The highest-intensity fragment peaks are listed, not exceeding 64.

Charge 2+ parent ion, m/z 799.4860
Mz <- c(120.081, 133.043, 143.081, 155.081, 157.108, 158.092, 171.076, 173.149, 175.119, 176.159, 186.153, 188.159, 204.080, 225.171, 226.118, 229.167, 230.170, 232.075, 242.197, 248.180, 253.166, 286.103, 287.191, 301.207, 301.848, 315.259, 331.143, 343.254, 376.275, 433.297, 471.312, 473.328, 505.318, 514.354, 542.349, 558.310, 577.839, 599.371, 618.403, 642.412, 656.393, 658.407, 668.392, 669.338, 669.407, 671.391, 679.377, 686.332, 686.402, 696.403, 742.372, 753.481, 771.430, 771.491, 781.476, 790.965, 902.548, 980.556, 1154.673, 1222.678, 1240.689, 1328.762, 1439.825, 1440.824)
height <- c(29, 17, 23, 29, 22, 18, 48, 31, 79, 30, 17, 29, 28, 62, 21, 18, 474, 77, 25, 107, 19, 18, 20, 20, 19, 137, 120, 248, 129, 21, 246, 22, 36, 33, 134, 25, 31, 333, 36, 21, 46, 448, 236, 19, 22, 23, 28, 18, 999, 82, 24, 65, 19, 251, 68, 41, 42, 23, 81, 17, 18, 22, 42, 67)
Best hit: RIPLTDNAVIEK(tmt)
Match confidence: 0.50
Other contenders: -
Annotated peaks:
ion	m/z
whole tag	230.170
a2	242.197
b2-NH3	253.166
y1	376.275
y2	505.318
y3	618.403
b6-NH3	679.377
b6	696.403
p-NH3^2	790.965
y6	902.548
b9	980.556
b11	1222.678
y10	1328.762

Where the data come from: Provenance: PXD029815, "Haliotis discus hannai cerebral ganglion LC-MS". The specimen is from Haliotis discus hannai. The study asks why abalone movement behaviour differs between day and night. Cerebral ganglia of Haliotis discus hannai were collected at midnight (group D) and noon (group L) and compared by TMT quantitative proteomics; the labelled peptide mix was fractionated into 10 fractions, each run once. Ganglia lysed in urea/SDS buffer, trypsin digested, desalted, TMT 10-plex labelled, high-pH C18 fractionated into 10 fractions; EASY-nLC 1200 with Q Exactive HF-X, positive DDA, top-40 HCD. Recorded for this sample: run type: fraction series; material: cerebral ganglion; time of day: 00:00 (group D) and 12:00 (group L) mixed in TMT set. Protease used: trypsin. Fragmented using HCD.